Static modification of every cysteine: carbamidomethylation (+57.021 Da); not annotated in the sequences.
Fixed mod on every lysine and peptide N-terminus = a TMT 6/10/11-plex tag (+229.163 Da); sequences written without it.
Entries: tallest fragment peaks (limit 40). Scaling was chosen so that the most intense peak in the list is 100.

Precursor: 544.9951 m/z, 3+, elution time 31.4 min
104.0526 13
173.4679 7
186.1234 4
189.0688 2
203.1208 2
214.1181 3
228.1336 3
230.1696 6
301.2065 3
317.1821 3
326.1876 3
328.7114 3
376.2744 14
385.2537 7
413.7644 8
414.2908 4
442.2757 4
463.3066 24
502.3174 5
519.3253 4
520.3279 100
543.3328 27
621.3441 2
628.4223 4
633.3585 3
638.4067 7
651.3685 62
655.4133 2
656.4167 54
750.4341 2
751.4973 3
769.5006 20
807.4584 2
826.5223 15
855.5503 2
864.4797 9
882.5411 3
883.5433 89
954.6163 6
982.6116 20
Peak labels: y1+ 376.2744, y2+ 463.3066, y3+ 520.3279, y4+ 651.3685, y4++ 326.1876, y5+ 750.4341, y6+ 807.4584, y7+ 864.4797, b1+ 301.2065, b2+ 414.2908, b3+ 543.3328, b4+ 656.4167, b5+ 769.5006, b6+ 826.5223, b7+ 883.5433, b8+ 982.6116, y3-H2O+ 502.3174, y4-H2O+ 633.3585, y4-H2O++ 317.1821, b4-H2O+ 638.4067, b5-H2O+ 751.4973, a4+ 628.4223, a7+ 855.5503, a8+ 954.6163, int MG 189.0688, int GGV 214.1181, int LGG 228.1336, imm(M) 104.0526, cleaved tag 230.1696
Suggested sequence: AIEILGGVMGSK [secure]
Modifications: only the fixed ones
Theoretical neutral mass: 1631.9686 Da
Precursor mass error: -3.1 ppm
Share of listed intensity explained: 92%
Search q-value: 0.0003
Source protein: fumarate hydratase (CTHT_0012530, G0S168)
Species: Chaetomium thermophilum
Measured neutral mass: 1631.963 Da
Stretches of unproven order: none

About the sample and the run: Sample: Thermochaetoides thermophila. Recorded for this sample: strain: CGMCC 3.17990; material: mycelium; medium: CCM medium; time: 3 days growth; temperature: 30, 50 and 55 °C mixed in one TMT set; fraction: 4. Digestion protease: trypsin. Instrument = Q Exactive Plus; fragmentation = HCD.